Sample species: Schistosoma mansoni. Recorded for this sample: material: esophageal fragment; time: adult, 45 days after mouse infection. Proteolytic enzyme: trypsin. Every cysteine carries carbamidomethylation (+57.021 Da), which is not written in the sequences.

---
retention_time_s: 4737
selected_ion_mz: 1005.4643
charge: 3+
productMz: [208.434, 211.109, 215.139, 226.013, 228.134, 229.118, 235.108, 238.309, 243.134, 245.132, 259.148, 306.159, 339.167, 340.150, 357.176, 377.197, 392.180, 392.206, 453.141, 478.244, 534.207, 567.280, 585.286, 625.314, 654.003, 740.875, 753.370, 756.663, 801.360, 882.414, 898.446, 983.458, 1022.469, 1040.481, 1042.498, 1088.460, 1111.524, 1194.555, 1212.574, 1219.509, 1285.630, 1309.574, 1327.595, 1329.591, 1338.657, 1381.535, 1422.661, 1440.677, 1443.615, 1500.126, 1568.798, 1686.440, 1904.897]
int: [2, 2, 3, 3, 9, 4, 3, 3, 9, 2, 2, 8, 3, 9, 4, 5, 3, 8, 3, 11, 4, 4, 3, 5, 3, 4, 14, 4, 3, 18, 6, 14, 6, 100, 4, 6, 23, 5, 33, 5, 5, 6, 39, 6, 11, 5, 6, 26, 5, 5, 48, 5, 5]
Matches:
1) QVEIDSQQCMLEILDTAGTEQFTAMR - 90%
Bonds covered: 17 of 25
Source protein: small monomeric GTPase (G4VFV4)
Species: Schistosoma mansoni
Annotated peaks:
306.159,y2 +MR
377.197,y3 +A
478.244,y4 +T
625.314,y5 +F
753.370,y6 +Q
882.414,y7 +E
983.458,y8 +T
1040.481,y9 +G
1111.524,y10 +A
1212.574,y11 +T
1327.595,y12 +D
1440.677,y13 +L
898.446,y16²⁺ +LEI
228.134,b2 +QV
357.176,b3 +E
585.286,b5 +ID
1088.460,b9
1219.509,b10 +M
1022.469,y9-H2O
1194.555,y11-H2O
1309.574,y12-H2O
1422.661,y13-H2O
211.109,b2-NH3
339.167,b3-H2O
340.150,b3-NH3
567.280,b5-H2O
1443.615,b12-H2O
215.139,internal EI-CO
229.118,internal VE
243.134,internal EI
245.132,internal ML
534.207,internal CMLE